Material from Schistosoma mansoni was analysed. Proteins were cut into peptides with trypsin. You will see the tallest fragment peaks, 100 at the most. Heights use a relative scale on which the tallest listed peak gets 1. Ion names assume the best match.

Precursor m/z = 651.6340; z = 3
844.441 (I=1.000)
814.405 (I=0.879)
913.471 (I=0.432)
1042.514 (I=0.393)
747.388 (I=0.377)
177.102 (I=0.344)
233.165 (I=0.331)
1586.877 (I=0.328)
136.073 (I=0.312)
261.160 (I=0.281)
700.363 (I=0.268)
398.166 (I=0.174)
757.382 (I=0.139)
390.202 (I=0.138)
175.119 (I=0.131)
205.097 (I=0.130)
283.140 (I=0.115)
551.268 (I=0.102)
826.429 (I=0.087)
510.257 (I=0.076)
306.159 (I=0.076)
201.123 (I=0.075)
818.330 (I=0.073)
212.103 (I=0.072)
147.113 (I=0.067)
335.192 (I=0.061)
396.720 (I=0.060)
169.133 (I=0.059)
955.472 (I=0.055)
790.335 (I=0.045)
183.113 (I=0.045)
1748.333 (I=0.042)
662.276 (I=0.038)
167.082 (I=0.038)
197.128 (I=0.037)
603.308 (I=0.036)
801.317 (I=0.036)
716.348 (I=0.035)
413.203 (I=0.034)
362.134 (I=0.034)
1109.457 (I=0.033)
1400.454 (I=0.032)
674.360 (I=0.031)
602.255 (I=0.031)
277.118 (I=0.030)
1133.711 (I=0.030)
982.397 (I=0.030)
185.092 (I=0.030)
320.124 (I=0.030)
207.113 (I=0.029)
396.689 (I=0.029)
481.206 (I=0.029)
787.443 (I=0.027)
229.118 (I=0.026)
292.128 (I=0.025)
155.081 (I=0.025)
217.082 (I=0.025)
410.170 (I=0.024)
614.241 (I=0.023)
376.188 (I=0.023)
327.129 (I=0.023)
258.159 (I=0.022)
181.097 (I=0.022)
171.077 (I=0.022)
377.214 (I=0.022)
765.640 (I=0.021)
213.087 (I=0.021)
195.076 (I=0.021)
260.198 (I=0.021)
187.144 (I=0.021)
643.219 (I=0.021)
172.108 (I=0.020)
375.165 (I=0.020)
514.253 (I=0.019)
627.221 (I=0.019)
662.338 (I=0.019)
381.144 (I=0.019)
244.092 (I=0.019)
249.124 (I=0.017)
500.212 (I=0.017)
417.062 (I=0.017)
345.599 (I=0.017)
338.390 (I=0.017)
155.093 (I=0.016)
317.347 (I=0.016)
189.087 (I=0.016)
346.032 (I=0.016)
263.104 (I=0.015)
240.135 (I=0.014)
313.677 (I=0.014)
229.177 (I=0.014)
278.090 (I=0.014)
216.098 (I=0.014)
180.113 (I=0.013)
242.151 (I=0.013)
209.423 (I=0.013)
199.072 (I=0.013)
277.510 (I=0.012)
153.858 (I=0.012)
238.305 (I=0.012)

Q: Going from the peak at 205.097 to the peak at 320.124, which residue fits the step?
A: gap=115.027; residue=aspartate (D); residue mass=115.027

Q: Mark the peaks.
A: 147.113 = y1 +K | 335.192 = y3 +TS | 551.268 = y5 +TD | 747.388 = y7 +PV | 844.441 = y8 +P | 205.097 = b2 +GF | 320.124 = b3 +D | 602.255 = b6 +PGQ | 818.330 = b8 +DT | 1109.457 = b10 +YQ | 826.429 = y8-H2O | 955.472 = y9-NH3 | 177.102 = a2 | 292.128 = a3 | 790.335 = a8 | 283.140 = int(PGQ) | 398.166 = int(DPGQ) | 413.203 = int(PVTD) | 510.257 = int(PPVTD) | 514.253 = int(PVTDT) | 662.276 = int(PGQDTY) | 136.073 = immonium Y

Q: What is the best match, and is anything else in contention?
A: GFDPGQDTYQPPVTDTSK
Confidence: 0.99
Lower-ranked matches: none
Another precursor seems to contribute: LFEVGGPPETTR/2 at m/z 651.84, with 175.119 = y1 | 261.160 = b2 | 377.214 = y3 | 390.202 = b3 | 603.308 = y5 | 700.363 = b7 | 757.382 = y7 | 814.405 = y8 | 913.471 = y9 | 1042.514 = y10